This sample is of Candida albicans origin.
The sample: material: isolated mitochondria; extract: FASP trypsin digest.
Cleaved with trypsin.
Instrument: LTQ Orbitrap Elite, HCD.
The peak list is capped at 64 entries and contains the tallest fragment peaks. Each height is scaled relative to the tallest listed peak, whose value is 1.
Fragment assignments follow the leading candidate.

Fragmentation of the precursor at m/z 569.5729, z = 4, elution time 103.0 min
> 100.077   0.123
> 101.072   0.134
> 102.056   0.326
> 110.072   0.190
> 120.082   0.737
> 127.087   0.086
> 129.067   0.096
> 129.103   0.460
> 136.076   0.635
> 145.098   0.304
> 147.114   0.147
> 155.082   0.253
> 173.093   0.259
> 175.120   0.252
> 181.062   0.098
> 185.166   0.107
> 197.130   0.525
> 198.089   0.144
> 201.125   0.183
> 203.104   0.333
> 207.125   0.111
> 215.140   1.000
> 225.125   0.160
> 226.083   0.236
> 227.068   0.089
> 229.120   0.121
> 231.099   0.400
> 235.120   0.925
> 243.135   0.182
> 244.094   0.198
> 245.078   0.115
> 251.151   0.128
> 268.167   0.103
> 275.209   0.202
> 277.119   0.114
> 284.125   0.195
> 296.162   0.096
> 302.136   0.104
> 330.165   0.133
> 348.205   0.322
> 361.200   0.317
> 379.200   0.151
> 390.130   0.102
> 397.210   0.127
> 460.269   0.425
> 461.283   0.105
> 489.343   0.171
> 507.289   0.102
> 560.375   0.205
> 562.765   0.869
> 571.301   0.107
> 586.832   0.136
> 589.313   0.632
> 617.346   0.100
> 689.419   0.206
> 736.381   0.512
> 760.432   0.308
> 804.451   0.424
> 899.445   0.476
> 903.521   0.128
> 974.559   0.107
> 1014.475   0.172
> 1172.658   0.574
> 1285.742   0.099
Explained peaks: {"147.11": "y1", "275.21": "y2", "489.34": "y4", "560.38": "y5", "689.42": "y6", "804.45": "y7", "903.52": "y8", "974.56": "y9", "1172.66": "y11", "586.83": "y11(2+)", "1285.74": "y12", "760.43": "y14(2+)", "507.29": "y14(3+)", "243.14": "b2", "129.10": "y1-H2O", "225.13": "b2-H2O", "296.16": "b3-H2O", "397.21": "b4-H2O", "102.06": "a1", "215.14": "a2", "284.13": "int(ATE-H2O)", "302.14": "int(ATE)", "330.17": "int(TEV)", "348.21": "int(LPH)", "617.35": "int(PHLPTA)", "110.07": "H immonium"}
Top candidate: ELATEVLPHLPTAVDEATLKK (near certain)
Modified residues: none
Formula: C102H171N25O33
Monoisotopic mass: 2274.2471 Da
Error: +6.8 ppm
Matched intensity: 37%
Species: Candida albicans
Neutral mass: 2274.262 Da